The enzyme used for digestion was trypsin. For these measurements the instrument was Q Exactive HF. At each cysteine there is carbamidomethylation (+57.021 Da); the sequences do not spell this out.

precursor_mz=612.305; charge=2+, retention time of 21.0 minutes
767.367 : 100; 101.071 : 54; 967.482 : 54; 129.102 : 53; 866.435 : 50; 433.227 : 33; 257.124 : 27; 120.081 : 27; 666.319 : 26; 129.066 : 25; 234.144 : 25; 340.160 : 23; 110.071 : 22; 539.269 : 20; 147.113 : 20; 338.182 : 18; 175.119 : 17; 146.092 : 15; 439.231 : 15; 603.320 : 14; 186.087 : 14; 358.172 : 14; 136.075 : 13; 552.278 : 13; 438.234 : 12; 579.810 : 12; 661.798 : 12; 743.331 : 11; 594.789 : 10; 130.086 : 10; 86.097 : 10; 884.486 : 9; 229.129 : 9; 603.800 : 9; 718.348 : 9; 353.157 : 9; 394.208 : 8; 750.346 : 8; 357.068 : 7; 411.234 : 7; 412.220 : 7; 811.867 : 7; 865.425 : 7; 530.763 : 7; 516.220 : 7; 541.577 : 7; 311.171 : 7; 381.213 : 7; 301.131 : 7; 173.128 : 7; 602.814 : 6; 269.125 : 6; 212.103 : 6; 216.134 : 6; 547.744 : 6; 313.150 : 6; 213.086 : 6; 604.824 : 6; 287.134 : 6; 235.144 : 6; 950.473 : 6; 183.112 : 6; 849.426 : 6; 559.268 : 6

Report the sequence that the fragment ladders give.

Since the precursor at m/z 612.305 has charge 2+, its neutral mass is 1222.595 Da.

From the C-terminus, the y series, with water plus one proton (19.018) as its origin:
y1 147.113: +128.095 = K
y2 234.144: +87.031 = S
y3 381.213: +147.069 = F
y4 438.234: +57.021 = G
y5 552.278: +114.044 = N
y6 666.319: +114.041 = N
y7 767.367: +101.048 = T
y8 866.435: +99.068 = V
y9 967.482: +101.047 = T
Step from the last y ion to MH+: 256.12 = a gap consistent with Q + Q

b ladder as read from the N-terminus, with a proton (1.007) as the base:
b(n) 129.066: +128.059 = tentatively Q, or A + G, order unknown
b(n) 257.124: +128.058 = Q
b(n) 358.172: +101.048 = T

Partial sequence: <gap 128.059>QTVTNNGFSK.

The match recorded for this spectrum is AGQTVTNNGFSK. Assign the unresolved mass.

- AG: calculated 128.059, observed 128.059
Whole peptide: calculated 1222.594 Da, measured 1222.595.

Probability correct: 0.99
What each peak is:
- y7+, 767.367
- a2+, 101.071
- y9+, 967.482
- y1-H2O+, 129.102
- y8+, 866.435
- b3+, 257.124
- Imm-F, 120.081
- y6+, 666.319
- b2+, 129.066
- y2+, 234.144
- b4-H2O+, 340.160
- y10-H2O++, 539.269
- y1+, 147.113
- b5-H2O+, 439.231
- int. GQ, 186.087
- b4+, 358.172
- y5+, 552.278
- y4+, 438.234
- y1-NH3+, 130.086
- a3+, 229.129
- y7-NH3+, 750.346
- y3+, 381.213
- int. GQT-H2O, 269.125
- y2-H2O+, 216.134
- int. GQT, 287.134